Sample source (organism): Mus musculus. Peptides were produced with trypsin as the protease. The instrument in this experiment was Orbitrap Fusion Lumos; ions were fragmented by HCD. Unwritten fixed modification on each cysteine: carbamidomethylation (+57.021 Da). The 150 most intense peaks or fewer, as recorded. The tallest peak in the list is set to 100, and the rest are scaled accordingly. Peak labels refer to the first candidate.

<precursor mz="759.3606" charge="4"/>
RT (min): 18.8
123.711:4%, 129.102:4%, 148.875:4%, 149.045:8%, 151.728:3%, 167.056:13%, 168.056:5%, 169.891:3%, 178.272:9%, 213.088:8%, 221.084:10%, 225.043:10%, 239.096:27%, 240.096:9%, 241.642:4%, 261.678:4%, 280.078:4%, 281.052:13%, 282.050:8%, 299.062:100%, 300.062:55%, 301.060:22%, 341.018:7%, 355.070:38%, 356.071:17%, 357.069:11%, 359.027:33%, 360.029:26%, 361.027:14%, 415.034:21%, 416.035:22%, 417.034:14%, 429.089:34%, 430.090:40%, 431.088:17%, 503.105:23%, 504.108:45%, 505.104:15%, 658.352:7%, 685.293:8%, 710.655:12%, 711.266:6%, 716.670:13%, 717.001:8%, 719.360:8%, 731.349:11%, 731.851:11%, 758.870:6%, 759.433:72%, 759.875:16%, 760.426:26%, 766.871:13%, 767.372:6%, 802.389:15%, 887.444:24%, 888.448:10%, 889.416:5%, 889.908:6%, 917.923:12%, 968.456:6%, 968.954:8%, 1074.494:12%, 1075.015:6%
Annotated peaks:
y6	658.352
y14 2+	731.349
y15 2+	766.871
y16 2+	802.389
y18 2+	889.416
y19 2+	917.923
y20 2+	968.456
y22 2+	1074.494
y22 3+	716.670
b7	719.360
b9	887.444
y1-H2O	129.102
y22 3+ isotope	717.001
y14 2+ isotope	731.851
y15 2+ isotope	767.372
b9 isotope	888.448
y20 2+ isotope	968.954
ID: KLSSSESPAPDTGSSAASGEADTSRPGTQQK
Confidence: 90%
PTMs: none
Calculated monoisotopic mass: 3033.4123 Da
Mass error: +0.3 ppm
Intensity explained: 17%
Protein match: Kinesin-like protein KIF21A (Kif21a, Q9QXL2)
Location: 853-883
Order not fixed by the main ion series: K1-S7, P8-A9, P10-D11, S18-R25, P26-K31